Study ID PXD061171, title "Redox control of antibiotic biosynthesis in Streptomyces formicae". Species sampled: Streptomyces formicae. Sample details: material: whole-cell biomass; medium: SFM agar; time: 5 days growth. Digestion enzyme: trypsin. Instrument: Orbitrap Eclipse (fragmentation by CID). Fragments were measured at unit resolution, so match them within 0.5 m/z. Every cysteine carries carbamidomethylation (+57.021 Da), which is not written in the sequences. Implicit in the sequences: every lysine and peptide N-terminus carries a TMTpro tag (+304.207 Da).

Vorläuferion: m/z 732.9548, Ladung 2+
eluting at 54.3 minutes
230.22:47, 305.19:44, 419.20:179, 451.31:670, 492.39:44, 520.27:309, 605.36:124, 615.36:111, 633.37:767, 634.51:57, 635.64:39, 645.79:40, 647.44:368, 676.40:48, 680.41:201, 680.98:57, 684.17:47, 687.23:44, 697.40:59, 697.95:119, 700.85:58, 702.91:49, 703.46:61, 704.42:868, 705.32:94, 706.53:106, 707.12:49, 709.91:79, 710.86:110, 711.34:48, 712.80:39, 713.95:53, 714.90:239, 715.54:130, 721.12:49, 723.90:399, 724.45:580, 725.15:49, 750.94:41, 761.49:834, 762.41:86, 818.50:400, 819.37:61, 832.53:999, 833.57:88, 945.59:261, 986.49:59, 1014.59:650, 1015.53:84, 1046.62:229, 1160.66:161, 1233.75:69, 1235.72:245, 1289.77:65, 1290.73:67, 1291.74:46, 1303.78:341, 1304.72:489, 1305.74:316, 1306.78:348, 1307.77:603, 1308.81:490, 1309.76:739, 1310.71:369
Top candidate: ISAAGGPGVK
Probability correct: 0.90
Other possibilities: nothing close
Elemental formula: C53[13C]14H115N13[15N]4O18
Theoretical neutral mass: 1463.8957 Da
Mass error: -0.5 ppm
Backbone bonds with an ion: 3 of 9
Species: Streptomyces formicae
Residues whose order the peaks leave open: I1-A4, G6-V9
Peak assignments:
230.22:47 unknown, 305.19:44 unknown, 419.20:179 unknown, 451.31:670 y_1, 492.39:44 unknown, 520.27:309 unknown, 605.36:124 unknown, 615.36:111 unknown, 633.37:767 unknown, 634.51:57 unknown, 635.64:39 unknown, 645.79:40 unknown, 647.44:368 b_4, 676.40:48 a_5, 680.41:201 unknown, 680.98:57 unknown, 684.17:47 unknown, 687.23:44 unknown, 697.40:59 unknown, 697.95:119 unknown, 700.85:58 unknown, 702.91:49 unknown, 703.46:61 unknown, 704.42:868 y_4 or b_5, 705.32:94 unknown, 706.53:106 unknown, 707.12:49 unknown, 709.91:79 unknown, 710.86:110 unknown, 711.34:48 unknown, 712.80:39 unknown, 713.95:53 unknown, 714.90:239 unknown, 715.54:130 unknown, 721.12:49 unknown, 723.90:399 p-H2O²⁺, 724.45:580 unknown, 725.15:49 unknown, 750.94:41 unknown, 761.49:834 y_5, 762.41:86 y_5 isotope, 818.50:400 y_6, 819.37:61 y_6 isotope, 832.53:999 unknown, 833.57:88 unknown, 945.59:261 unknown, 986.49:59 unknown, 1014.59:650 b_9, 1015.53:84 b_9 isotope, 1046.62:229 unknown, 1160.66:161 unknown, 1233.75:69 unknown, 1235.72:245 unknown, 1289.77:65 unknown, 1290.73:67 unknown, 1291.74:46 unknown, 1303.78:341 unknown, 1304.72:489 unknown, 1305.74:316 unknown, 1306.78:348 unknown, 1307.77:603 unknown, 1308.81:490 unknown, 1309.76:739 unknown, 1310.71:369 unknown